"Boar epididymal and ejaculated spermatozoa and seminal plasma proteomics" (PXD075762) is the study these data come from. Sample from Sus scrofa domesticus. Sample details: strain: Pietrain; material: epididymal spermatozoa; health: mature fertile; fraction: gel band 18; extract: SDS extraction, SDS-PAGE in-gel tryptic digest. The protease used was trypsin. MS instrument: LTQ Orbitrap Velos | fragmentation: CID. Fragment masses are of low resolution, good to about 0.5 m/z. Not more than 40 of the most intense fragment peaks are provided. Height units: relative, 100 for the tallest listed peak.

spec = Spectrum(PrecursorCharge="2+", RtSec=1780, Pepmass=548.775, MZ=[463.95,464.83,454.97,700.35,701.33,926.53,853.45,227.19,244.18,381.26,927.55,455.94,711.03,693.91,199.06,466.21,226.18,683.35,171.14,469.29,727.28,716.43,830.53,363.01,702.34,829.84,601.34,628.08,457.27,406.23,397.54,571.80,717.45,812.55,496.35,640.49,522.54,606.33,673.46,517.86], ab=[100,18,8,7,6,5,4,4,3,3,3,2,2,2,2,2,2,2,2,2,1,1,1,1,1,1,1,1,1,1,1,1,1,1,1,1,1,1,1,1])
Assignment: GLPEGFDHPK
Chance of being right: 0.99
Also possible: none in contention
Elemental formula: C50H73N13O15 | Share of listed intensity explained: 67% | Order taken from the database: G1-L2, P3-E4, G5-D7, P9-K10
Peaks accounted for: 463.95 is y8^2, 454.97 is y8-H2O^2, 700.35 is y6, 926.53 is y8, 853.45 is b8, 227.19 is y2-NH3, 244.18 is y2, 381.26 is y3, 927.55 is y8+i